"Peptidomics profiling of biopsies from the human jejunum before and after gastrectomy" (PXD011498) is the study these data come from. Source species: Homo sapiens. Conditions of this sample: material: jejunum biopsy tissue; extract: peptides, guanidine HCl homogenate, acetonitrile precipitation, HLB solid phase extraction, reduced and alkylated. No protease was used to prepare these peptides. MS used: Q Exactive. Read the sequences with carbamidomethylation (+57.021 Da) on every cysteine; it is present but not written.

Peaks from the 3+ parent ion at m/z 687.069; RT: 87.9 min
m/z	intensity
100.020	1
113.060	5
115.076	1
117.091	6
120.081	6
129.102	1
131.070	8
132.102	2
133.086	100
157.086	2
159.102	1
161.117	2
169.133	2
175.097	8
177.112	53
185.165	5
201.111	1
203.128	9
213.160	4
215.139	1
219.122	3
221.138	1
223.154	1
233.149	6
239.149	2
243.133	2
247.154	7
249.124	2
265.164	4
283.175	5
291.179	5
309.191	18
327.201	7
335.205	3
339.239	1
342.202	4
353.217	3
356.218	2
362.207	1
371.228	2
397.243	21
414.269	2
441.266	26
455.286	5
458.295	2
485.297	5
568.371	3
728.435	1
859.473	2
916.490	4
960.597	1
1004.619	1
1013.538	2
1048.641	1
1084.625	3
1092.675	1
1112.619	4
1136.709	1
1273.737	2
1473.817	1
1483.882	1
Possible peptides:
- VLELIPLKIFEMGPVFTL, fairly confident, 90%
Modified residues: none | Chemical formula: C101H163N19O24S | Monoisotopic mass: 2058.1839 Da | Bond coverage: 6 of 17 | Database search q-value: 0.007 | Order not shown by the fragments: V1-L2, P6-F16
Peak labels:
- y1, 132.102
- y2, 233.149
- b2, 213.160
- b3, 342.202
- b4, 455.286
- b5, 568.371
- y2-H2O, 215.139
- y3-H2O, 362.207
- y13-H2O, 1473.817
- a2, 185.165
- F immonium, 120.081